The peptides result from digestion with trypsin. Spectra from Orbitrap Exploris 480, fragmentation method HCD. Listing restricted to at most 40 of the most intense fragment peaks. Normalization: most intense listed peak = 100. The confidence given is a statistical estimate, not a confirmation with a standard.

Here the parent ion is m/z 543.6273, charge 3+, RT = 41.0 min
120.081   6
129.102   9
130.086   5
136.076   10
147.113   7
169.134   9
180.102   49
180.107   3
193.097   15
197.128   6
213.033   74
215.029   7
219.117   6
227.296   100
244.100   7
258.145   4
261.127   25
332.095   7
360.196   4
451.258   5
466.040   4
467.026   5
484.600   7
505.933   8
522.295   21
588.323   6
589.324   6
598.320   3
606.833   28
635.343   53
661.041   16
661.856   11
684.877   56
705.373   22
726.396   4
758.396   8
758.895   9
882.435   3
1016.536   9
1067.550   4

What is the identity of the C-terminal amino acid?
Lysine, K.

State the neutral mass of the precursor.
1627.860 Da, i.e. (m/z − 1.00728) × 3.

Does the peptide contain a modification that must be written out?
Yes, this peptide has oxidation on M2.

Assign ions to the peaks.
147.113: y1; 451.258: y7^2; 1016.536: y8; 606.833: y10^2; 635.343: y11^2; 684.877: y12^2; 758.396: y13^2; 505.933: y13^3; 261.127: b2; 360.196: b3; 129.102: y1-H2O; 130.086: y1-NH3; 258.145: y2-NH3; 598.320: y10-NH3^2; 726.396: y13-CH4SO^2; 197.128: b2-CH4SO; 522.295: precursor-CH4SO^3; 758.895: y13^2+i

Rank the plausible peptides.
  LM(+15.99)VGPVDEVRELQK | 99%